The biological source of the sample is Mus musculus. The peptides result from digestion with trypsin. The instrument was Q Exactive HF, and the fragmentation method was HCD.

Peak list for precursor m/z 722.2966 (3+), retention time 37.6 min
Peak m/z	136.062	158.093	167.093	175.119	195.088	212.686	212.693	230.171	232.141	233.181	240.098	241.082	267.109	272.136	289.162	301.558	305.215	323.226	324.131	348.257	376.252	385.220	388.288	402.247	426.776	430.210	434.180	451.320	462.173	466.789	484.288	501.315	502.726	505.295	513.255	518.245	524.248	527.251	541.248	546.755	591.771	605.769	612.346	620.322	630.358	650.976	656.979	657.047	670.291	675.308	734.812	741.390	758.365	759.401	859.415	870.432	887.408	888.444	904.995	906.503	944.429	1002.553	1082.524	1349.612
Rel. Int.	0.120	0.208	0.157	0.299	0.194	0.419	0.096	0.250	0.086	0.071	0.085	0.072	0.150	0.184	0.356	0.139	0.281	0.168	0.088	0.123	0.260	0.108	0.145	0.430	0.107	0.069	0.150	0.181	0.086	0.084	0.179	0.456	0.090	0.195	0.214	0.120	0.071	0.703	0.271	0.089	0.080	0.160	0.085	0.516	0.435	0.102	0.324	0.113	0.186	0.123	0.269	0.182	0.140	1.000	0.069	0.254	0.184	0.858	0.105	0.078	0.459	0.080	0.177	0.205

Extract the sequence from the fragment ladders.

The precursor's neutral mass is 2163.868 Da, given m/z 722.2966 and charge 3+.

y series, read from the C-terminus, beginning at water plus a proton (19.018):
y1 175.119: +156.101 = R
y2 232.141: +57.022 = G
y3 289.162: +57.021 = G
y4 402.247: +113.085 = L/I
y5 501.315: +99.068 = V
y6 630.358: +129.043 = E
y7 759.401: +129.043 = E
y8 888.444: +129.043 = E
y10 1082.524: +194.080 = a gap that could be G + H
The gap from the last y ion to the whole peptide (MH+) is 1082.35, which corresponds to a gap, not read here

b ions: N-terminus first, starting mass one proton (1.007):
b1 376.252: +375.245 = A with the terminal +304.21
b2 505.295: +129.043 = E
b3 620.322: +115.027 = D

Given the precursor mass, the b ion at 620.322 and the y ion at 1082.524 break bonds that are 463.04 apart: a gap, not read here

Reading, N- to C-terminus: [+304.2071]-AED<463.04><194.080>EEEVLGGR (unresolved stretches are given as masses). L stands for leucine or isoleucine, which have the same mass.

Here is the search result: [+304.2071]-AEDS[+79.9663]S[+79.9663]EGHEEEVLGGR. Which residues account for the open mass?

S[+79.9663]S[+79.9663]E weighs 463.039, for the gap of 463.04.
GH weighs 194.080, for the gap of 194.080.
Peptide mass: 2163.868 Da (calculated).

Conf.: 99%
Matched peaks: {"y1": 175.12, "y2": 232.14, "y3": 289.16, "y4": 402.25, "y5": 501.32, "y6": 630.36, "y7": 759.40, "y8": 888.44, "y9(2+)": 513.26, "y10": 1082.52, "b1": 376.25, "b2": 505.30, "b3": 620.32, "y1-NH3": 158.09, "y3-NH3": 272.14, "y4-NH3": 385.22, "y5-NH3": 484.29, "y6-H2O": 612.35, "y7-H2O": 741.39, "y8-H2O": 870.43, "a1": 348.26, "internal-GH-CO": 167.09, "internal-GH": 195.09, "internal-HE": 267.11, "internal-EGH": 324.13, "whole tag": 305.22}